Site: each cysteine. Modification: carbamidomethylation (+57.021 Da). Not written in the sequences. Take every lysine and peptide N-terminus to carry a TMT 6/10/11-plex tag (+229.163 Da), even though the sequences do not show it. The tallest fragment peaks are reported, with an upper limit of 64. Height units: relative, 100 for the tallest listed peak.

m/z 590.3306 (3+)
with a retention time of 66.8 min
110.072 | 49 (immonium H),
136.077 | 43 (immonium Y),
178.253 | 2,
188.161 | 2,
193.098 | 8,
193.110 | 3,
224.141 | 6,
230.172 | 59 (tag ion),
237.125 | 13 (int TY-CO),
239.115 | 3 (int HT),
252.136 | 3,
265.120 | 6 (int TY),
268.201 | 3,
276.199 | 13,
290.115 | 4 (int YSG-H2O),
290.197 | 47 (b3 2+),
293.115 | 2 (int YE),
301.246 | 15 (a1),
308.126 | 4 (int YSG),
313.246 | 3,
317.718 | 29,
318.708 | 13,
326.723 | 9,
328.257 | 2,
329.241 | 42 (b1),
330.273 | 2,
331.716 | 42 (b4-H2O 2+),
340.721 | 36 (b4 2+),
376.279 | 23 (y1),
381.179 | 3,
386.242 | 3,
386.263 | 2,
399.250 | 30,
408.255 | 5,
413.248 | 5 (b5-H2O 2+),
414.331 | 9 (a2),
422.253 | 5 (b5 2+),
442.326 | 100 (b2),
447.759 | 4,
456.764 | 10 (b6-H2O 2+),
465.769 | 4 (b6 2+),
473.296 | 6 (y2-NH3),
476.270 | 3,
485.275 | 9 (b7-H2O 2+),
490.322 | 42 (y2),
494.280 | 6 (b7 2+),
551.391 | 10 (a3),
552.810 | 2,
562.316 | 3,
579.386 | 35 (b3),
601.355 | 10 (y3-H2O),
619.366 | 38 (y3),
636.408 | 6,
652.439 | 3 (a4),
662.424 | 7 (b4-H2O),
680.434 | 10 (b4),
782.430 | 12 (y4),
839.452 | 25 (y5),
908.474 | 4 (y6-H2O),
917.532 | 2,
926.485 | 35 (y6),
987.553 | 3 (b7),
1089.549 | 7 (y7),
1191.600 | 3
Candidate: VIHTYSGYENK
Confidence: 99%
Modifications: only the fixed ones | Monoisotopic mass: 1767.9561 Da | Mass error: +7.8 ppm | Matched intensity: 82% | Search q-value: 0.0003 | Protein match: Transcription termination/antitermination protein NusG (nusG, B8G1U9) | Position in protein: 7-17

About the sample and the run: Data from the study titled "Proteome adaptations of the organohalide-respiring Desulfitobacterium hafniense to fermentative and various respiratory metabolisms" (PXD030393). Sample origin: Desulfitobacterium hafniense DCB-2. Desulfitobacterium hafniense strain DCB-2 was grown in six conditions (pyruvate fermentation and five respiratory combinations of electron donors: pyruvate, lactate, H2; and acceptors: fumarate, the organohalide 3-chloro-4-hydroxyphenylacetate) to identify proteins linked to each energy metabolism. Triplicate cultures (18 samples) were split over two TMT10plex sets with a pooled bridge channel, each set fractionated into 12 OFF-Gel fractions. Proteolytic enzyme: trypsin. Spectra from Orbitrap Fusion Lumos, fragmentation method HCD.